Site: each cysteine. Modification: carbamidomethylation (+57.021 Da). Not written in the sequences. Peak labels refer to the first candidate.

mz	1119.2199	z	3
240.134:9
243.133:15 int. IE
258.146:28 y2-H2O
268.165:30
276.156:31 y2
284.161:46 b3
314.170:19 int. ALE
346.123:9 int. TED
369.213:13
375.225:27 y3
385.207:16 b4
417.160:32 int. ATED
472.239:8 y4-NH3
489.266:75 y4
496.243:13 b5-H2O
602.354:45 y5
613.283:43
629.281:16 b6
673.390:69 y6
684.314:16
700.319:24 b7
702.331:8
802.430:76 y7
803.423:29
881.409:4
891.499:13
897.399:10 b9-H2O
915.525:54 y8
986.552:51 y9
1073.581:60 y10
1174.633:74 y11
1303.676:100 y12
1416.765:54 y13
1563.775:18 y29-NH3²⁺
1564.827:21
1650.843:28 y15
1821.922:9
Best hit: (+42.01)-AVATEDAQSYAEKEGLSFIETSALEALNVEK
Confidence in the match: 75%
Other contenders: none close

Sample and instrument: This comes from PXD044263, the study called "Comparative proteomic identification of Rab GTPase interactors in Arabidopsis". The sample was prepared from Arabidopsis thaliana. Sample conditions: strain: Col-0; material: roots; treatment: naphthyl acetic acid; dose: 5 µM; time: 3 days after treatment (17 days growth); medium: 0.3x Murashige and Skoog, 1% sucrose, liquid; extract: anti-GFP co-immunoprecipitation of crosslinked microsomes. The proteins had been digested by trypsin. Which instrument? Q Exactive.